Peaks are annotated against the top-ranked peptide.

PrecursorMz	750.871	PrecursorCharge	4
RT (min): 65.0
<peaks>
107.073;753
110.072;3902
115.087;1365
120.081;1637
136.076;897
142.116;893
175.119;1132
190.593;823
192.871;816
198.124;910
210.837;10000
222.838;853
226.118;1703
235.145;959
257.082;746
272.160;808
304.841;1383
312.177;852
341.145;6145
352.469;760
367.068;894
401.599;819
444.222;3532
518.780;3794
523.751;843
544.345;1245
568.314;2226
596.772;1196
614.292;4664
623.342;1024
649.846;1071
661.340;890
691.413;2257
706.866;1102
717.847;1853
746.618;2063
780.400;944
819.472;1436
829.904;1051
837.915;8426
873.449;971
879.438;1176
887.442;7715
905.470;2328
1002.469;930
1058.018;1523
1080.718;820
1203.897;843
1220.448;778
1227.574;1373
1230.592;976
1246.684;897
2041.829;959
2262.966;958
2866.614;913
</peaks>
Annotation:
175.12	y1
312.18	y2
661.34	y5
887.44	y7
444.22	y7^2+
1002.47	y8
1227.57	y10
614.29	y10^2+
518.78	b10^2+
568.31	b11^2+
649.85	b12^2+
706.87	b13^2+
780.40	b14^2+
837.92	b15^2+
746.62	precursor-NH3^4+
198.12	int. PQ-CO
226.12	int. PQ
341.15	int. PQD
110.07	immonium H
120.08	immonium F
136.08	immonium Y
Best match: RGLDISGVTHVYNFDVPQDPESYVHR
P(correct): 90%
Modified residues: none
Intensity explained: 55%
Backbone bonds with an ion: 12 of 25
Organism: Bacillus subtilis
Order not fixed by the main ion series: R1-H10, P17-Q18, P20-E21, S22-V24

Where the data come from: The sample is from Bacillus subtilis subsp. subtilis str. 168. Recorded for this sample: strain: 168; material: cell debris (insoluble fraction); treatment: in-cell crosslinking with DSSO; fraction: SCX 14. Proteins were digested with trypsin. Which instrument? Q Exactive HF.